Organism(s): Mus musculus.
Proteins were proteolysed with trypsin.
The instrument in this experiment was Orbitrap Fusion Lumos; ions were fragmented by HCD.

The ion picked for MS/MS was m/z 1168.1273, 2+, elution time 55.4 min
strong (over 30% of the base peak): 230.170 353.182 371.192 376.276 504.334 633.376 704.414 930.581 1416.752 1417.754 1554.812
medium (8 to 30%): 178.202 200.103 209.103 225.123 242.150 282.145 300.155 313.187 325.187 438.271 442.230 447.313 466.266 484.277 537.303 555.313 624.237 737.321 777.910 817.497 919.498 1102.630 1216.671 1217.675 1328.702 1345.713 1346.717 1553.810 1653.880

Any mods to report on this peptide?
Yes, it carries a TMT 6/10/11-plex tag on K21.

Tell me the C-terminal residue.
K, lysine.

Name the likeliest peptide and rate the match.
EIGAIAQVHAENGDLIAEGAK[TMT6plex] [confident, 99%]

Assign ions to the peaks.
704.414 is y5, 504.334 is y3, 376.276 is y1, 930.581 is y7, 633.376 is y4, 1417.754 is y12 isotope, 353.182 is b4-H2O, 230.170 is whole tag, 371.192 is b4, 1416.752 is y12, 817.497 is y6, 1346.717 is y11 isotope, 313.187 is internal IAQ, 1345.713 is y11, 1217.675 is y10 isotope, 466.266 is b5-H2O, 1553.810 is y13, 1102.630 is y9, 1216.671 is y10, 242.150 is internal IGA, 209.103 is internal HA, 300.155 is b3, 282.145 is b3-H2O, 447.313 is y2, 225.123 is b2-H2O, 919.498 is b9, 537.303 is b6-H2O, 484.277 is b5, 555.313 is b6, 200.103 is internal AQ

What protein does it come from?
Dihydropyrimidinase (Dpys, Q9EQF5), residues 184 to 204.

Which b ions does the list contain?
b3, b4, b5, b6 and b9.

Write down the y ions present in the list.
y1, y2, y3, y4, y5, y6, y7, y9, y10, y11, y12 and y13.

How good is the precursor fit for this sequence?
Computed m/z 1168.1264, giving +0.8 ppm error.